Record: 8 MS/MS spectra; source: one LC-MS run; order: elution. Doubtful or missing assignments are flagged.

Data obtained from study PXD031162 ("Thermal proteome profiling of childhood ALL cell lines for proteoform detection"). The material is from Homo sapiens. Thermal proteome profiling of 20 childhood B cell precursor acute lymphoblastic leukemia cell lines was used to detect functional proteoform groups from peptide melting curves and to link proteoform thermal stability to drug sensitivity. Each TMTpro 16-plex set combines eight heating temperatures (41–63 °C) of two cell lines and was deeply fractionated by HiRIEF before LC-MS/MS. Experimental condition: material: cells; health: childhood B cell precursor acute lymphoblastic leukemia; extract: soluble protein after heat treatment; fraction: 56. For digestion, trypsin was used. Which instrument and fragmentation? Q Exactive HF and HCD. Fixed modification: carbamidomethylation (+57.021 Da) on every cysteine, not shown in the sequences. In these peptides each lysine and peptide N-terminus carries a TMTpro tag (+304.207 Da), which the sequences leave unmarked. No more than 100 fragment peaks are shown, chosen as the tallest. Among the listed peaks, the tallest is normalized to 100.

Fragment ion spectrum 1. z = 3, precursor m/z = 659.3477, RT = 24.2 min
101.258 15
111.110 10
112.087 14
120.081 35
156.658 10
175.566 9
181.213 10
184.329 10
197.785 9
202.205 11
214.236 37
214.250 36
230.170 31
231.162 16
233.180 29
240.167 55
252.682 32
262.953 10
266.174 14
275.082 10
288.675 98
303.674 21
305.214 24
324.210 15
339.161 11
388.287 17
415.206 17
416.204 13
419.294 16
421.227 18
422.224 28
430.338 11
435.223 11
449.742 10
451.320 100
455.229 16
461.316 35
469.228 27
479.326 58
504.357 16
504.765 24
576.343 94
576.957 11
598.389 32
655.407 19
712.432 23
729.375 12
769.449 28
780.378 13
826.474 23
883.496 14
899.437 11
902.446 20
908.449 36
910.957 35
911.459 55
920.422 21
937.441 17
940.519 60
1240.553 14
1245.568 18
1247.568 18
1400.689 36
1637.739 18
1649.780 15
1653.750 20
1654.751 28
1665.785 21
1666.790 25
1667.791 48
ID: RN[Deamidated]SCNVGGGGGGFK (strong, 90%)
Taxon: Homo sapiens
Measured neutral mass: 1975.021 Da
Residues whose order the peaks leave open: S3-N5
Fragment matches: 112.087 [imm(R-NH3)], 120.081 [imm(F)], 231.162 [b1++], 288.675 [b2++], 305.214 [whole tag], 451.320 [y1], 461.316 [b1], 469.228 [b5++], 576.343 [b2], 598.389 [y2], 655.407 [y3], 712.432 [y4], 769.449 [y5], 826.474 [y6], 883.496 [y7], 920.422 [b5-NH3], 937.441 [b5], 940.519 [y8], 1247.568 [b10-NH3], 1400.689 [y12]

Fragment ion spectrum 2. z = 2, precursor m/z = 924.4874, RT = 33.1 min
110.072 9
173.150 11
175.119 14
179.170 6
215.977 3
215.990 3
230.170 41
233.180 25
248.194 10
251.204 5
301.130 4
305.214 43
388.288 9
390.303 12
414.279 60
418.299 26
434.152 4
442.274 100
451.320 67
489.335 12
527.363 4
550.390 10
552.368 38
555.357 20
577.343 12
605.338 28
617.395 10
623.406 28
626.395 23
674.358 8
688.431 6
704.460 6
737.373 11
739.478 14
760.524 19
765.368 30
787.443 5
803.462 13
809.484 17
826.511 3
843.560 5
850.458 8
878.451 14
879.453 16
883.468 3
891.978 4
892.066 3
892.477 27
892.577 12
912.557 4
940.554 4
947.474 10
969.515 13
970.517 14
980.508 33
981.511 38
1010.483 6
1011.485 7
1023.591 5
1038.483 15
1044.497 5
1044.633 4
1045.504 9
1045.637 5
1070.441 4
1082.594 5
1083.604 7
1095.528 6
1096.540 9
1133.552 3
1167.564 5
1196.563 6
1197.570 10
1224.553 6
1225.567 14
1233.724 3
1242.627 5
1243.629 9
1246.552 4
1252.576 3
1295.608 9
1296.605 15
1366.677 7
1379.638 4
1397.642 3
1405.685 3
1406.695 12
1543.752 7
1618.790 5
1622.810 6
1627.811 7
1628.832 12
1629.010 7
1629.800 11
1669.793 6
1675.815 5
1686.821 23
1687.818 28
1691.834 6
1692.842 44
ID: HYCLCWATK at M+1 (very strong, 99%)
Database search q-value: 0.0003
Taxon: Homo sapiens
Measured neutral mass: 1846.960 Da (M+1 peak)
Residues whose order the peaks leave open: none
Fragment matches: 110.072 [imm(H)], 305.214 [whole tag], 414.279 [a1], 434.152 [internal-CLC], 442.274 [b1], 451.320 [y1], 552.368 [y2], 577.343 [a2], 605.338 [b2], 623.406 [y3], 737.373 [a3], 765.368 [b3], 809.484 [y4], 850.458 [a4], 878.451 [b4], 879.453 [b4 M+1], 969.515 [y5], 970.517 [y5 M+1], 1010.483 [a5], 1011.485 [a5 M+1], 1038.483 [b5], 1082.594 [y6], 1083.604 [y6 M+1], 1196.563 [a6], 1197.570 [a6 M+1], 1224.553 [b6], 1225.567 [b6 M+1], 1242.627 [y7], 1243.629 [y7 M+1], 1295.608 [b7], 1296.605 [b7 M+1], 1405.685 [y8], 1406.695 [y8 M+1]

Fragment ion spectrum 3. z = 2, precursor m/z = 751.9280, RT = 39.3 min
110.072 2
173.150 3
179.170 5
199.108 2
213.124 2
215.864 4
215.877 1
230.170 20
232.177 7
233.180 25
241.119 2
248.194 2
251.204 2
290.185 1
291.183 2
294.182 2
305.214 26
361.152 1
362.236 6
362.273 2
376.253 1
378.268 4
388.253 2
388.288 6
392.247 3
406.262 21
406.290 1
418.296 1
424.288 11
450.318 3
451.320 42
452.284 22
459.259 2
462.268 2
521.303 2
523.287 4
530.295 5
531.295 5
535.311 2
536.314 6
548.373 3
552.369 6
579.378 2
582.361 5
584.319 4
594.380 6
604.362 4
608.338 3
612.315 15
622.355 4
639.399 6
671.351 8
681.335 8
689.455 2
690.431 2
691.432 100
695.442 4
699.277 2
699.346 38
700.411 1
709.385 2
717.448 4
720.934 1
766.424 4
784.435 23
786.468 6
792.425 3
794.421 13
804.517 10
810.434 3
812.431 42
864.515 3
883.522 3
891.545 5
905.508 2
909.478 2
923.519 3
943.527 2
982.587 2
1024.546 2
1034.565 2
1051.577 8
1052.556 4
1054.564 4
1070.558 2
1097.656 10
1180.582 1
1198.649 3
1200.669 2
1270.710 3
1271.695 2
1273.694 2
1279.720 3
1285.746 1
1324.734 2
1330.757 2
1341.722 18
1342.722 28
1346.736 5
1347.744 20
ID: FCSLPE[Methyl]K (strong, 90%)
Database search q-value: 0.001
Taxon: Homo sapiens
Measured neutral mass: 1501.841 Da
Residues whose order the peaks leave open: none
Fragment matches: 213.124 [internal-PE[Methyl]-CO], 241.119 [internal-PE[Methyl]], 305.214 [whole tag], 361.152 [internal-CSL], 424.288 [a1], 451.320 [y1], 452.284 [b1], 584.319 [a2], 594.380 [y2], 612.315 [b2], 671.351 [a3], 681.335 [b3-H2O], 691.432 [y3], 699.346 [b3], 784.435 [a4], 794.421 [b4-H2O], 804.517 [y4], 812.431 [b4], 891.545 [y5], 909.478 [b5], 1051.577 [y6]

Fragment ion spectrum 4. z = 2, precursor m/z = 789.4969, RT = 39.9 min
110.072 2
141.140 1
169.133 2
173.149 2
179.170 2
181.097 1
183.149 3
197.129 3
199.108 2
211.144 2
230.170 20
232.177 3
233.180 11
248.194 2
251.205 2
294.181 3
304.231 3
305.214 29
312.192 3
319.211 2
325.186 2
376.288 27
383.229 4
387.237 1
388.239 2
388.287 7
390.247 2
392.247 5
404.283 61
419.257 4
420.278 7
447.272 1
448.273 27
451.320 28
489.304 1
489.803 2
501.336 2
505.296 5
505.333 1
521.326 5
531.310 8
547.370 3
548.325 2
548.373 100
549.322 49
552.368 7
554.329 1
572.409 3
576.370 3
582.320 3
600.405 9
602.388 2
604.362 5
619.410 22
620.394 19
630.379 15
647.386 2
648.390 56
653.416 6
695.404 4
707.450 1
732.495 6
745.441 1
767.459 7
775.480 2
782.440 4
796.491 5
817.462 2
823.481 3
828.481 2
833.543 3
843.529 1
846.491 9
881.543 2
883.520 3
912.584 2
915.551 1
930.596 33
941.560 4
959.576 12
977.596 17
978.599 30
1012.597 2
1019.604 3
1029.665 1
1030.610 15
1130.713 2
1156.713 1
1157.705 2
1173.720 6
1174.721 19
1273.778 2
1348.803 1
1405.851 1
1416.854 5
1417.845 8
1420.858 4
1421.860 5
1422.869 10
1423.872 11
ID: E[Methyl]TVPTLAPK (strong, 90%)
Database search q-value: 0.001
Taxon: Homo sapiens
Measured neutral mass: 1576.979 Da
Residues whose order the peaks leave open: none
Fragment matches: 169.133 [internal-VP-CO], 181.097 [internal-PT-H2O], 197.129 [internal-VP], 199.108 [internal-PT], 294.181 [internal-PTL-H2O], 305.214 [whole tag], 312.192 [internal-PTL], 383.229 [internal-PTLA], 420.278 [a1], 448.273 [b1], 451.320 [y1], 521.326 [a2], 531.310 [b2-H2O], 548.373 [y2], 549.322 [b2], 602.388 [y3-NH3], 619.410 [y3], 620.394 [a3], 630.379 [b3-H2O], 648.390 [b3], 732.495 [y4], 745.441 [b4], 828.481 [b5-H2O], 833.543 [y5], 846.491 [b5], 912.584 [y6-H2O], 930.596 [y6], 941.560 [b6-H2O], 959.576 [b6], 1012.597 [b7-H2O], 1029.665 [y7], 1030.610 [b7], 1130.713 [y8]

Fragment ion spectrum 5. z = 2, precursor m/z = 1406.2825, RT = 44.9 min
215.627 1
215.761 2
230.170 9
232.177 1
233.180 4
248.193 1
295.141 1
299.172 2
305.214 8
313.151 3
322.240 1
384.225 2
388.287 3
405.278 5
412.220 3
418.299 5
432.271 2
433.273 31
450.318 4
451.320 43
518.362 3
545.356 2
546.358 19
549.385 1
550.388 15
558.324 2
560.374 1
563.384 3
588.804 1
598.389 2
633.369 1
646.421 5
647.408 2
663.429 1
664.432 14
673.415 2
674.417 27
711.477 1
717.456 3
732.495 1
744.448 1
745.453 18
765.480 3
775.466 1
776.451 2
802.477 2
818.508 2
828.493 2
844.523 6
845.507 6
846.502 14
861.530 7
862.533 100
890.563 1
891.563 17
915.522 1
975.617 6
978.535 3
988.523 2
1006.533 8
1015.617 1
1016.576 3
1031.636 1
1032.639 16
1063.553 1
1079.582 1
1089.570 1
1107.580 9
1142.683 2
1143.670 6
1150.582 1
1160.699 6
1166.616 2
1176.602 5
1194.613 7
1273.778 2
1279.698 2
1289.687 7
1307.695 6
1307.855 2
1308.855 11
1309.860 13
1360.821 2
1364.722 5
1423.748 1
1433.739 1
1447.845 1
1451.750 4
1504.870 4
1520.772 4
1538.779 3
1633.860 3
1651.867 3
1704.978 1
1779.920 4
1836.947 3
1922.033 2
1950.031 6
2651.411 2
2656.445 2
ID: QLQATCTSLGSSIQGLPTNVK (very strong, 99%)
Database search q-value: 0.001
Taxon: Homo sapiens
Measured neutral mass: 2810.550 Da
Residues whose order the peaks leave open: none
Fragment matches: 295.141 [internal-PTN-H2O], 299.172 [internal-IQG], 305.214 [whole tag], 313.151 [internal-PTN], 405.278 [a1], 412.220 [internal-PTNV], 433.273 [b1], 451.320 [y1], 518.362 [a2], 546.358 [b2], 550.388 [y2], 646.421 [a3], 647.408 [y3-NH3], 664.432 [y3], 674.417 [b3], 717.456 [a4], 745.453 [b4], 765.480 [y4], 818.508 [a5], 828.493 [b5-H2O], 844.523 [y5-H2O], 845.507 [y5-NH3], 846.502 [b5], 862.533 [y5], 975.617 [y6], 978.535 [a6], 988.523 [b6-H2O], 1006.533 [b6], 1015.617 [y7-NH3], 1032.639 [y7], 1079.582 [a7], 1089.570 [b7-H2O], 1107.580 [b7], 1142.683 [y8-H2O], 1143.670 [y8-NH3], 1160.699 [y8], 1166.616 [a8], 1176.602 [b8-H2O], 1194.613 [b8], 1273.778 [y9], 1279.698 [a9], 1289.687 [b9-H2O], 1307.695 [b9], 1360.821 [y10], 1364.722 [b10], 1423.748 [a11], 1433.739 [b11-H2O], 1447.845 [y11], 1451.750 [b11], 1504.870 [y12], 1520.772 [b12-H2O], 1538.779 [b12], 1633.860 [b13-H2O], 1651.867 [b13], 1704.978 [y14], 1779.920 [b14], 1836.947 [b15], 1922.033 [a16], 1950.031 [b16]

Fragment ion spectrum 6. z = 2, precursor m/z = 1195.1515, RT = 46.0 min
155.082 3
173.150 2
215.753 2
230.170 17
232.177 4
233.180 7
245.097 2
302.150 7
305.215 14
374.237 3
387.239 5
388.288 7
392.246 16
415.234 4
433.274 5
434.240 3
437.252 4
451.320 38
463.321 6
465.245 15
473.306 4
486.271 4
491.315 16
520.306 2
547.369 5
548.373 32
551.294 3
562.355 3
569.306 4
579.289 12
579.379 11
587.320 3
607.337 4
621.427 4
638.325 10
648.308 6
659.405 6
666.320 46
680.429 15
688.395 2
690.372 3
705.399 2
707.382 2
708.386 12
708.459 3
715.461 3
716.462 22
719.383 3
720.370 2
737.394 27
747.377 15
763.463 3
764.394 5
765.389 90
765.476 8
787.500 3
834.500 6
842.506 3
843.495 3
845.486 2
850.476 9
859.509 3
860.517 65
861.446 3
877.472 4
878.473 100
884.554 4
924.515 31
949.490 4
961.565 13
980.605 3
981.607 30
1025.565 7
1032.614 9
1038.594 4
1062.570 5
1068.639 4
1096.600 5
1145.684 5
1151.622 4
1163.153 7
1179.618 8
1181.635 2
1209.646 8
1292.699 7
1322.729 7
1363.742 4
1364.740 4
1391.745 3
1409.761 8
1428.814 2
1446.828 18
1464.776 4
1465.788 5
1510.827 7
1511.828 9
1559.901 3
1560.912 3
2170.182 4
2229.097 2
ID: CNSVLPGFIATPM[Oxidation]TQK at M+1 (very strong, 99%)
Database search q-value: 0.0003
Taxon: Homo sapiens
Measured neutral mass: 2388.288 Da (M+1 peak)
Residues whose order the peaks leave open: P6-F8, P12-M13
Fragment matches: 155.082 [internal-PG], 245.097 [internal-PM[Oxidation]], 302.150 [internal-PGF], 305.215 [whole tag], 415.234 [internal-LPGF], 437.252 [a1], 451.320 [y1], 465.245 [b1], 486.271 [internal-PGFIA], 551.294 [a2], 562.355 [y2-NH3], 579.289 [b2], 579.379 [y2], 587.320 [internal-PGFIAT], 638.325 [a3], 648.308 [b3-H2O], 666.320 [b3], 680.429 [y3], 737.394 [a4], 747.377 [b4-H2O], 763.463 [y4-CH4SO], 765.389 [b4], 850.476 [a5], 860.517 [y5-CH4SO], 861.446 [b5-NH3], 878.473 [b5], 924.515 [y5], 961.565 [y6-CH4SO], 1025.565 [y6], 1096.600 [y7], 1145.684 [y8-CH4SO], 1151.622 [a8], 1179.618 [b8], 1292.699 [b9], 1363.742 [b10], 1364.740 [b10 M+1], 1446.828 [y11-CH4SO], 1464.776 [b11], 1465.788 [b11 M+1], 1510.827 [y11], 1511.828 [y11 M+1]

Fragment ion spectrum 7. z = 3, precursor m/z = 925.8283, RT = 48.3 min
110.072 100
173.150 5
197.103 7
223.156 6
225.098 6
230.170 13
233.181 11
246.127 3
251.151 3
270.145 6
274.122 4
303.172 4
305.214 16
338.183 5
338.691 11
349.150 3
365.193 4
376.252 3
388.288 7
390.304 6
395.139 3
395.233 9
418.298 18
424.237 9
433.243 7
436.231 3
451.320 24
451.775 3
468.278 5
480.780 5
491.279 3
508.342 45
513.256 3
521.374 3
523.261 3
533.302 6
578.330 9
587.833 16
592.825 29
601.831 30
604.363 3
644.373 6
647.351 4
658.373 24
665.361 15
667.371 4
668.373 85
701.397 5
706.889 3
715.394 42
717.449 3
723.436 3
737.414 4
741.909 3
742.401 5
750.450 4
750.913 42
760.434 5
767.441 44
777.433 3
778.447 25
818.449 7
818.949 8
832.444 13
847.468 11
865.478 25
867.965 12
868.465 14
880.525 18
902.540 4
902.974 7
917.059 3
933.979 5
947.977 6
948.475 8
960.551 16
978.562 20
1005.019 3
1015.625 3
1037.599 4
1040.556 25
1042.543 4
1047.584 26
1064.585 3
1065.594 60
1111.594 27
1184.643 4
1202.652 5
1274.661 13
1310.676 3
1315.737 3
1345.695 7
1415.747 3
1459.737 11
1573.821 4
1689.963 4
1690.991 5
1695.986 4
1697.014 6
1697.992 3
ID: LCSISLSHINAYACLVCGK at M+1 (very strong, 99%)
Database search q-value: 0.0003
Taxon: Homo sapiens
Measured neutral mass: 2774.463 Da (M+1 peak)
Residues whose order the peaks leave open: none
Fragment matches: 110.072 [imm(H)], 197.103 [internal-SH-CO], 223.156 [internal-HI-CO], 225.098 [internal-SH], 246.127 [internal-CL-CO], 251.151 [internal-HI], 274.122 [internal-CL], 305.214 [whole tag], 338.183 [internal-LSH], 349.150 [internal-NAY], 365.193 [internal-HIN], 390.304 [a1], 395.139 [internal-YAC], 418.298 [b1], 436.231 [internal-HINA], 451.320 [y1], 508.342 [y2], 578.330 [b2], 592.825 [b8-H2O++], 601.831 [b8++], 647.351 [b3-H2O], 658.373 [b9++], 665.361 [b3], 668.373 [y3], 715.394 [b10++], 741.909 [b11-H2O++], 742.401 [b11-NH3++], 750.450 [a4], 750.913 [b11++], 760.434 [b4-H2O], 767.441 [y4], 778.447 [b4], 832.444 [b12++], 847.468 [b5-H2O], 865.478 [b5], 867.965 [b13++], 868.465 [b13++ M+1], 880.525 [y5], 947.977 [b14++], 948.475 [b14++ M+1], 960.551 [b6-H2O], 978.562 [b6], 1037.599 [a7], 1040.556 [y6], 1047.584 [b7-H2O], 1065.594 [b7], 1111.594 [y7], 1184.643 [b8-H2O], 1202.652 [b8], 1274.661 [y8], 1315.737 [b9], 1345.695 [y9], 1459.737 [y10]

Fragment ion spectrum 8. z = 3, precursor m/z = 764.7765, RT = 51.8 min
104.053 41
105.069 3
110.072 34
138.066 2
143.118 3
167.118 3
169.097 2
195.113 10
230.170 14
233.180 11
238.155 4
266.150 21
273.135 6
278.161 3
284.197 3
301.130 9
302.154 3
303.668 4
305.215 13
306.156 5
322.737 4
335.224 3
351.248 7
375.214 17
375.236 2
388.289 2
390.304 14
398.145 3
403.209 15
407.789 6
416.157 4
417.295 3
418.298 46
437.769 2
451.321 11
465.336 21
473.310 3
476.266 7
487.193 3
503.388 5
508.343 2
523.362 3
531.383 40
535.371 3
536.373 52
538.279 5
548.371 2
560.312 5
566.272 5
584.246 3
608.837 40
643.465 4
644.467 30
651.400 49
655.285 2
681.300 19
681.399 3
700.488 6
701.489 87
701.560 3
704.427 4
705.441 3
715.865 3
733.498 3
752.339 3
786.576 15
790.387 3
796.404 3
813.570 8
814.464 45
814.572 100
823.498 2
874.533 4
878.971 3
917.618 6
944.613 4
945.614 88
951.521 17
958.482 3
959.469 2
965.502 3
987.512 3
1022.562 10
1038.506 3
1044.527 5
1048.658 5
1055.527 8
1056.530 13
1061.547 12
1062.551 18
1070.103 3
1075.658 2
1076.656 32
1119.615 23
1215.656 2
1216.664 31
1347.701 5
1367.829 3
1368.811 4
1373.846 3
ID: unknown
Measured neutral mass: 2291.308 Da